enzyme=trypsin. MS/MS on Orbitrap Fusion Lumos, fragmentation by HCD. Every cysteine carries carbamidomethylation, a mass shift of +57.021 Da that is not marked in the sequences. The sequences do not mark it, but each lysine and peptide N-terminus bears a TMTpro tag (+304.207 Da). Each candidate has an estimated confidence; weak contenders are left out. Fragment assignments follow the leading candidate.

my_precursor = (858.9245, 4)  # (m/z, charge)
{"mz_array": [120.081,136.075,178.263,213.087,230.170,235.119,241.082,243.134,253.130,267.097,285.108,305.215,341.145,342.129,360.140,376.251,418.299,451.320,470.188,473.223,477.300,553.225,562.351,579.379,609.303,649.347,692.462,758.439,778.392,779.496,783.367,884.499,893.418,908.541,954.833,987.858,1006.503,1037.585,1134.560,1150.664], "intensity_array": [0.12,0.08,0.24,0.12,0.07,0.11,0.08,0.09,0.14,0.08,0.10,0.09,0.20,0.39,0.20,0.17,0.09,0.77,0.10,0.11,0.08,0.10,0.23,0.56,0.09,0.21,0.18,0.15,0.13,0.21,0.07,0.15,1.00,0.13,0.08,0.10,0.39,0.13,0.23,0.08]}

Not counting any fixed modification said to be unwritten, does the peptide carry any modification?
Negative.

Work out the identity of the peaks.
451.320 = y1; 579.379 = y2; 692.462 = y3; 779.496 = y4; 908.541 = y5; 1037.585 = y6; 1150.664 = y7; 376.251 = b1; 477.300 = b2; 649.347 = b4; 778.392 = b5; 893.418 = b6; 1006.503 = b7; 1134.560 = b8; 562.351 = y2-NH3; 213.087 = int PD; 243.134 = int LE; 341.145 = int PDQ; 470.188 = int PDQE; 120.081 = immonium F; 305.215 = cleaved tag

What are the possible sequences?
ATGDEDLQTENSPDQETFLEESLQK, firm, 99%

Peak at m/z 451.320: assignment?
m/z 451.320 is assigned as y1, that is, the last residue (K), charge 1+.